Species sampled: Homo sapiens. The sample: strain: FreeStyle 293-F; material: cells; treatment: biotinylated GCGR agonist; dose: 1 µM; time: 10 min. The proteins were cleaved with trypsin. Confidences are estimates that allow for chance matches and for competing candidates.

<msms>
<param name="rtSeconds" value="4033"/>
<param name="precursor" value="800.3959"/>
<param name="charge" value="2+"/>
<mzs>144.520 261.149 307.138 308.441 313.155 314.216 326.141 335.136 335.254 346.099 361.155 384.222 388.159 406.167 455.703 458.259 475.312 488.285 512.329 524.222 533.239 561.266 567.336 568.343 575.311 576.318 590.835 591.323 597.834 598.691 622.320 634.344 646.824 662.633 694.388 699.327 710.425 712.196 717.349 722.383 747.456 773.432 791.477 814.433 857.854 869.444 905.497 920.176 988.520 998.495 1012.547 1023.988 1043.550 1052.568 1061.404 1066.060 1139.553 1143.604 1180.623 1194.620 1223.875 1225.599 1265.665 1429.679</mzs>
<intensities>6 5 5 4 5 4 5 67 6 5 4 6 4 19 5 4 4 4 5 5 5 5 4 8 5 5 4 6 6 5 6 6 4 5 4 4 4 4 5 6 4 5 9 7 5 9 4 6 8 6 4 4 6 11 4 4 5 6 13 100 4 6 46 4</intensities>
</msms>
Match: NGYAPVEFFLEGTR
Match probability: 90%
Formula: C74H106N18O22; Theoretical neutral mass: 1598.7729 Da; Matched intensity: 48%; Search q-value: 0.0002; Protein match: Dihydroxyacetone phosphate acyltransferase (GNPAT, O15228); Residues: 233-246
What each peak is: 1194.620: y10 | 335.136: b3 | 1265.665: y11 | 406.167: b4 | 869.444: y7 | 998.495: y8 | 722.383: y6 | 575.311: y5 | 307.138: a3 | 388.159: b4-H2O